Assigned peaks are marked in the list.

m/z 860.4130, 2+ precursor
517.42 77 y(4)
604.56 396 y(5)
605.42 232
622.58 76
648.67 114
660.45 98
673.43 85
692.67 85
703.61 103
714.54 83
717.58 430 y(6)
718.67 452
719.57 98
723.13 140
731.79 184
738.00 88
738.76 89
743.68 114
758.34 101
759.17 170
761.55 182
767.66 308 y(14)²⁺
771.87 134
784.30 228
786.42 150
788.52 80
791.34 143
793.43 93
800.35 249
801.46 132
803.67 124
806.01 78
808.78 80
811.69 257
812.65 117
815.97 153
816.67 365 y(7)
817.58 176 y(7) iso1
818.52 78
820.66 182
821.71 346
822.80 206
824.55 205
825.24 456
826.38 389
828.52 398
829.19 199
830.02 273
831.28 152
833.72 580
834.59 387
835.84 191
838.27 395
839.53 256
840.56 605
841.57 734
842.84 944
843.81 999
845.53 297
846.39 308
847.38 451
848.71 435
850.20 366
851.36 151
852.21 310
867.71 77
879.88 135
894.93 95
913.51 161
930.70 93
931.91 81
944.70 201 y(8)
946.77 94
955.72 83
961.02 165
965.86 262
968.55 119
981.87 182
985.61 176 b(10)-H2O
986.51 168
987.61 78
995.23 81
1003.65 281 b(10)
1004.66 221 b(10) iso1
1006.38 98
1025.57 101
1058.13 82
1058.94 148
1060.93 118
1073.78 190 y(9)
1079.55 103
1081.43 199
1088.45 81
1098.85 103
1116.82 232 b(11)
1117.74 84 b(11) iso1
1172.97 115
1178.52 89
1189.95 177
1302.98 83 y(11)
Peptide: VSSGSNDEQVLSNEVR (prob. 0.90)
Modifications: none
Monoisotopic mass: 1718.8071 Da
Precursor mass error: +2.5 ppm
Share of listed intensity explained: 15%
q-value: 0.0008
From protein: CYTH domain-containing protein (SELMODRAFT_187540, D8TDG0)
Position in protein: 537-552
Protein's organism: Selaginella moellendorffii
Precursor neutral mass: 1718.811 Da
Residues the ladder does not order: V1-S2, S3-S5, N6-D7, N13-R16

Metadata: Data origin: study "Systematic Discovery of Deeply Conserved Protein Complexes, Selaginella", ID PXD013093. Biological source: Selaginella moellendorffii. enzyme=trypsin. The measurements were made on Orbitrap Fusion Lumos. Fragment tolerance: 0.5 m/z.